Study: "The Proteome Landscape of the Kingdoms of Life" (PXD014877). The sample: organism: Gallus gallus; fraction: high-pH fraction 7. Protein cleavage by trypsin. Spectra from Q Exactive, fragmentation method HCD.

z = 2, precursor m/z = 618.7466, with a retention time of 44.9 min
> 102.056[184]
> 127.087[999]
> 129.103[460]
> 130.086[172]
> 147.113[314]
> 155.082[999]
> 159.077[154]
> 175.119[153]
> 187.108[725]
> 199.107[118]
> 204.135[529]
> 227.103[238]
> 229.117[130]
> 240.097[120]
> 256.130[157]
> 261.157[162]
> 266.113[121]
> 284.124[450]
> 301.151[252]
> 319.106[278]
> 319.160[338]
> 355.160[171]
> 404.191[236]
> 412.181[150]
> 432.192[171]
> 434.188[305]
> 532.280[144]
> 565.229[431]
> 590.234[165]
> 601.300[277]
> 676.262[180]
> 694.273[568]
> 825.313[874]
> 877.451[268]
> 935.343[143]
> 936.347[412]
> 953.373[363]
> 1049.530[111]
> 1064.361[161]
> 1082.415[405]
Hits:
1) GPEQMEMDDGK: 0.99
PTMs: none
Calculated mass: 1235.4798 Da
Share of listed intensity explained: 80%
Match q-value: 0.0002
Order not fixed by the main ion series: none
Annotated peaks:
102.056 → Imm-E
127.087 → a2
129.103 → y1-H2O
130.086 → y1-NH3
147.113 → y1
155.082 → b2
187.108 → y2-NH3
199.107 → int PE-CO
204.135 → y2
227.103 → int PE
256.130 → a3
266.113 → b3-H2O
284.124 → b3
301.151 → y3-H2O
319.160 → y3
355.160 → int PEQ
412.181 → b4
434.188 → y4
565.229 → y5
590.234 → y10++
676.262 → y6-H2O
694.273 → y6
825.313 → y7
936.347 → y8-NH3
953.373 → y8
1082.415 → y9